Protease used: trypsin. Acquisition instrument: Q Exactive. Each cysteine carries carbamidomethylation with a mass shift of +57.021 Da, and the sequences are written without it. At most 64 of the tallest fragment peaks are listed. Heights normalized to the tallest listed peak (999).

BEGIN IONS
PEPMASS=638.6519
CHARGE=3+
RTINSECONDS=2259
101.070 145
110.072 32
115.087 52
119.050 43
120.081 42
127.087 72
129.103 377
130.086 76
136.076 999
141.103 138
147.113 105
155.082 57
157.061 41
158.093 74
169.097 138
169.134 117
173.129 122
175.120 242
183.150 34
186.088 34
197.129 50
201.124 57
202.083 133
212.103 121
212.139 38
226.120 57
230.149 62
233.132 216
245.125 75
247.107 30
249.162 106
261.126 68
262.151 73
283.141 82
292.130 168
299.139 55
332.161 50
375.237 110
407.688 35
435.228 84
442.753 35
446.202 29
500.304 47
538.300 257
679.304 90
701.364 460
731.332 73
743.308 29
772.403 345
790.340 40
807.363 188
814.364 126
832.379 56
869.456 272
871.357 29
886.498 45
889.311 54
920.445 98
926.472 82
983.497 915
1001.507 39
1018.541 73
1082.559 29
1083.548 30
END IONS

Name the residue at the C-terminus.
R = arginine.

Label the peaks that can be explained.
175.120 (y1 +R) | 262.151 (y2 +S) | 375.237 (y3 +I) | 538.300 (y4 +Y) | 701.364 (y5 +Y) | 772.403 (y6 +A) | 869.456 (y7 +P) | 435.228 (y7^2+) | 926.472 (y8 +G) | 983.497 (y9 +G) | 1082.559 (y10 +V) | 230.149 (b2 +TK) | 731.332 (b7) | 832.379 (b8 +T) | 158.093 (y1-NH3) | 245.125 (y2-NH3) | 212.139 (b2-H2O) | 814.364 (b8-H2O) | 407.688 (b8-H2O^2+) | 127.087 (internal-GP-CO) | 141.103 (internal-PA-CO) | 155.082 (internal-GP) | 169.097 (internal-PA) | 173.129 (internal-TV-CO) | 186.088 (internal-GQ) | 201.124 (internal-TV) | 202.083 (internal-NS) | 212.103 (internal-GGP) | 226.120 (internal-GPA) | 283.141 (internal-GGPA) | 332.161 (internal-PAY) | 101.070 (Q immonium) | 136.076 (Y immonium)

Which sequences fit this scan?
TKDNSGQTVGGPAYYISR
Estimated confidence: firm, 99%

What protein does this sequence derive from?
Amino acid carrier protein (HMPREF9195_00953, A0AA87TF55, Treponema medium), residues 131 to 148.

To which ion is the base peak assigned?
mz=136.076; ion=Y immonium; description=the immonium ion of tyrosine

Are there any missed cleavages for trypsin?
1 missed, following K2.